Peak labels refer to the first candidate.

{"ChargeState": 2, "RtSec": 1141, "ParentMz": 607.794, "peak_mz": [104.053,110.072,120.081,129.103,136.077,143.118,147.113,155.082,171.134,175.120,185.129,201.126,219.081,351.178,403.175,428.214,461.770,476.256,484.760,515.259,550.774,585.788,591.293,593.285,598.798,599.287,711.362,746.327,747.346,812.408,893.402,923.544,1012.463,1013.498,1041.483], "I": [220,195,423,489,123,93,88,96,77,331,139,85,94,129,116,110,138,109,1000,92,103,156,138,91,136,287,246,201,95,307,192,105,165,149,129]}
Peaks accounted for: 175.120 -> y1 +R; 711.362 -> y6; 812.408 -> y7 +T; 484.760 -> y8(2+) +R; 403.175 -> b3 +MDR; 746.327 -> b7; 893.402 -> b8 +F; 219.081 -> a2; 599.287 -> p-NH3(2+); 104.053 -> imm(M); 120.081 -> imm(F)
Suggested sequence: MDRTGANFFR
Estimated probability: 99%
Chemical formula: C52H79N17O15S; Monoisotopic mass: 1213.5662 Da; Cleavages seen: 6 of 9; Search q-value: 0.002; Source protein: Elongation factor G (fusA, A0A4P6HNU5); Location: 137-146; Neutral mass: 1213.573 Da

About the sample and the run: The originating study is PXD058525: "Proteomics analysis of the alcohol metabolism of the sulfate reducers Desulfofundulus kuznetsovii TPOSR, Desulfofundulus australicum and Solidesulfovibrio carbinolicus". Recorded for this sample: material: cells; genotype: wild type; treatment: electron donor: ethanol; dose: 20 mM; medium: sulfate basal medium with cobalt and vitamin B12; time: mid-exponential phase. Digestion was done with trypsin. How were the spectra acquired? On Orbitrap Exploris 480, using HCD.